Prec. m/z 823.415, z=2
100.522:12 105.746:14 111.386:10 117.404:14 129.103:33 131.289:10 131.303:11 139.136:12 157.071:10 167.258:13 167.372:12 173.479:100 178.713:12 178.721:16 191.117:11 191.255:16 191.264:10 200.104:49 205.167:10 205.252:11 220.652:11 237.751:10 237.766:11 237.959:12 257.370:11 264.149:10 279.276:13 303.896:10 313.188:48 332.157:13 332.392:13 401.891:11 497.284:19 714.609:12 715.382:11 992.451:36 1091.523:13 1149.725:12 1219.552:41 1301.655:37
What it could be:
* SEKPIVGTGMEGDVAR (0.90)
Elemental formula: C68H116N20O25S
Matched intensity: 13%
Backbone bonds with an ion: 4 of 15
Taxon: Nitratidesulfovibrio vulgaris
Neutral mass: 1644.815 Da
Order taken from the database: S1-E2, P4-I5, G7-R16
Marked peaks: 992.45 is y10 | 1091.52 is y11 | 1301.66 is y13 | 715.38 is y14++

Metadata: Source organism: Nitratidesulfovibrio vulgaris str. Hildenborough. The sample: strain: Hildenborough DSM 644; material: whole cell pellet; treatment: no sulfamethoxazole; dose: 0 µM; medium: hydrogen, acetate, sulfate; time: day 31, late stationary phase; extract: tryptic digest of crude extract. The sample was digested using trypsin. Spectra were acquired by HCD fragmentation; the instrument was Orbitrap Fusion.